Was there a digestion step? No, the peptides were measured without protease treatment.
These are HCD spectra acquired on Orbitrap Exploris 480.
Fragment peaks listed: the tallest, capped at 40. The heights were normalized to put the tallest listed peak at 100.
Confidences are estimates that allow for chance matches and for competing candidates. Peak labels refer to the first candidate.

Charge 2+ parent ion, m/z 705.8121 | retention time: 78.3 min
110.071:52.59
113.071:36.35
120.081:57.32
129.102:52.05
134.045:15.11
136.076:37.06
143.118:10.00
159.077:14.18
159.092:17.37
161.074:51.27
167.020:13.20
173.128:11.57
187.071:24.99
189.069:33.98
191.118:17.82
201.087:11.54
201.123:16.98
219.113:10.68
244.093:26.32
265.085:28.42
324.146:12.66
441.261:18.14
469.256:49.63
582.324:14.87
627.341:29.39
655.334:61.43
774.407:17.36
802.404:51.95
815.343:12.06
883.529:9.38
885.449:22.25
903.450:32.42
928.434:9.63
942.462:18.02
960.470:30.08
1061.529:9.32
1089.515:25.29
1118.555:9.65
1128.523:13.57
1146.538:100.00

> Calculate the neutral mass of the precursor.
The calculation (m/z − 1.00728) × 2 returns 1409.610 Da.

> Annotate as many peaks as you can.
110.07 = imm. H | 120.08 = imm. F | 134.05 = y1 | 159.08 = internal TG | 159.09 = imm. W | 161.07 = internal GM-CO | 187.07 = internal GE | 189.07 = internal GM | 191.12 = a2 | 219.11 = b2 | 244.09 = internal GEG | 265.09 = y2 | 324.15 = internal HW | 441.26 = a4 | 469.26 = b4 | 627.34 = a5 | 655.33 = b5 | 774.41 = a6 | 802.40 = b6 | 885.45 = b7-H2O | 903.45 = b7 | 942.46 = b8-H2O | 960.47 = b8 | 1089.52 = b9 | 1128.52 = b10-H2O | 1146.54 = b10

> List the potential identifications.
  AFLHWFTGEGMD - 99%